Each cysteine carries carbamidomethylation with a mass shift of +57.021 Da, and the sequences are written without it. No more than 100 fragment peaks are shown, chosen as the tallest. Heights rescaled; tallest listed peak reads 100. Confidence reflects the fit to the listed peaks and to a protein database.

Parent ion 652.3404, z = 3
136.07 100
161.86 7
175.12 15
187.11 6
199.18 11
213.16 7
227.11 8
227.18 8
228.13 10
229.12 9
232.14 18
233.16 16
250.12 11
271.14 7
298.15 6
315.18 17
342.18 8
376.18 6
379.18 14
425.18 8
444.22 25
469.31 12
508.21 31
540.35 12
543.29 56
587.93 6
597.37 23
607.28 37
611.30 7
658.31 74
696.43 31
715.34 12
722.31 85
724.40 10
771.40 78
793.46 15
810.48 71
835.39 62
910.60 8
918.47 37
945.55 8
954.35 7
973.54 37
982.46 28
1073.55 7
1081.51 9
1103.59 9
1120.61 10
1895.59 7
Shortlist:
#1 KQLVAGVNYFLDVEM[+15.9949]GR: very strong
Modifications: oxidation on M15
Elemental formula: C87H139N23O26S
Precursor mass error: +0.6 ppm
Intensity explained: 87%
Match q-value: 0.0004
From protein: Cystatin-C (Cst3, P21460)
Residues: 74-90
Taxon: Mus musculus
Neutral mass: 1953.999 Da
Residues whose order the peaks leave open: K1-V4
Fragment assignments:
y1 +R: 175.12
y2 +G: 232.14
y3 +M[+15.9949]: 379.18
y4 +E: 508.21
y5 +V: 607.28
y6 +D: 722.31
y7 +L: 835.39
y8 +F: 982.46
b4: 469.31
b5 +A: 540.35
b6 +G: 597.37
b7 +V: 696.43
b8 +N: 810.48
b9 +Y: 973.54
b10 +F: 1120.61
b13++ +LDV: 724.40
y3-CH4SO: 315.18
y4-CH4SO: 444.22
y5-CH4SO: 543.29
y6-CH4SO: 658.31
y7-CH4SO: 771.40
y8-CH4SO: 918.47
b8-NH3: 793.46
b10-NH3: 1103.59
a9: 945.55
LV internal: 213.16
VAG internal: 228.13
LD internal: 229.12
AGVN internal: 342.18
FLD internal: 376.18
NYF internal: 425.18
imm Y: 136.07

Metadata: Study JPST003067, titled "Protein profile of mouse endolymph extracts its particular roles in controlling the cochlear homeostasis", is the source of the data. The biological source of the sample is Mus musculus. Sample conditions: strain: C57BL/6J. Protease for the digest: trypsin. Measurements were performed with Q Exactive as the instrument.